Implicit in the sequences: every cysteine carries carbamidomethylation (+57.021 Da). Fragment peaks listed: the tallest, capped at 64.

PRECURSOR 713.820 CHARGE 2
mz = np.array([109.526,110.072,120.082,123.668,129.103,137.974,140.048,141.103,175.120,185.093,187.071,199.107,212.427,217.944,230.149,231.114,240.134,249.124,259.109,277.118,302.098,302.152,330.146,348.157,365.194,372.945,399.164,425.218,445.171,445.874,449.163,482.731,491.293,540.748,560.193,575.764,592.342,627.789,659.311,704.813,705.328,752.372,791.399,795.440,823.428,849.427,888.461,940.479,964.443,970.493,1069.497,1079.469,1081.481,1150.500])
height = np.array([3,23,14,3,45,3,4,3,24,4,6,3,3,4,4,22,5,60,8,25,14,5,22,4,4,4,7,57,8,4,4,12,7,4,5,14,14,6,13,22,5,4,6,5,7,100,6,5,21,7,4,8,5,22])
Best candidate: EFADDPCTSTKR
Match confidence: secure, 99%
Next best: none close
Mods: only the fixed ones
Theoretical neutral mass: 1425.6194 Da
Matched intensity: 68%
Source protein: Catenin alpha (NEMVEDRAFT_v1g82641, A7RIF5)
Fragment matches: [(175.120, "y1"), (491.293, "y4"), (592.342, "y5"), (752.372, "y6"), (849.427, "y7"), (425.218, "y7^2+"), (964.443, "y8"), (482.731, "y8^2+"), (1079.469, "y9"), (1150.500, "y10"), (575.764, "y10^2+"), (277.118, "b2"), (348.157, "b3"), (259.109, "b2-H2O"), (330.146, "b3-H2O"), (445.171, "b4-H2O"), (560.193, "b5-H2O"), (249.124, "a2"), (704.813, "parent-H2O^2+"), (187.071, "internal AD"), (230.149, "internal TK"), (302.098, "internal ADD"), (120.082, "immonium F")]

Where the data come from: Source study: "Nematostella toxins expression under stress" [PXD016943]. Material from Nematostella vectensis was analysed. Experimental condition: material: whole polyps (3 females pooled); strain: North Carolina population; treatment: control (20 °C, normal conditions). The proteins were cleaved with trypsin. Spectra from Q Exactive, fragmentation method HCD.